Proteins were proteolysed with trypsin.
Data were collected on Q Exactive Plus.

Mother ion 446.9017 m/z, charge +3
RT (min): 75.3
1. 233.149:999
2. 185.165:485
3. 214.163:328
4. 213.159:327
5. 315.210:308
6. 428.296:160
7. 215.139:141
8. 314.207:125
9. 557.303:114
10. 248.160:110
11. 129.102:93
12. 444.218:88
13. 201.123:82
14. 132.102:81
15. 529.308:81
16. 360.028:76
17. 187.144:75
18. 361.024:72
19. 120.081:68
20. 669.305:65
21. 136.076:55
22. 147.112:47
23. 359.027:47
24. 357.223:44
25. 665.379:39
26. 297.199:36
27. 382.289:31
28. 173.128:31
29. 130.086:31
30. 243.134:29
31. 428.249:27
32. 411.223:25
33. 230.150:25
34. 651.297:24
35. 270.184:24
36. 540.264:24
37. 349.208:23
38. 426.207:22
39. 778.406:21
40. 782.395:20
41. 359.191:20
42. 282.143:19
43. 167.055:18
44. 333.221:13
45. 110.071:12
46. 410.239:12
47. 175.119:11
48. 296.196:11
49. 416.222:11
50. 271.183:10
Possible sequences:
1. RAESLIEEYTK - strong
Modified residues: none; Molecular formula: C58H95N15O21; Calculated monoisotopic mass: 1337.6827 Da; Precursor error: +0.4 ppm; Bond coverage: 7 of 10; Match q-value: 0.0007; Protein: 60S ribosomal protein L28, putative (PBANKA_0906500, A0A509AJD2); Location: 88-98; Residues whose order the peaks leave open: R1-S4
Peak assignments: 147.11 is y1 | 248.16 is y2 | 411.22 is y3 | 540.26 is y4 | 669.31 is y5 | 782.40 is y6 | 444.22 is b4 | 557.30 is b5 | 129.10 is y1-H2O | 130.09 is y1-NH3 | 230.15 is y2-H2O | 651.30 is y5-H2O | 426.21 is b4-H2O | 416.22 is a4 | 529.31 is a5 | 136.08 is imm. Y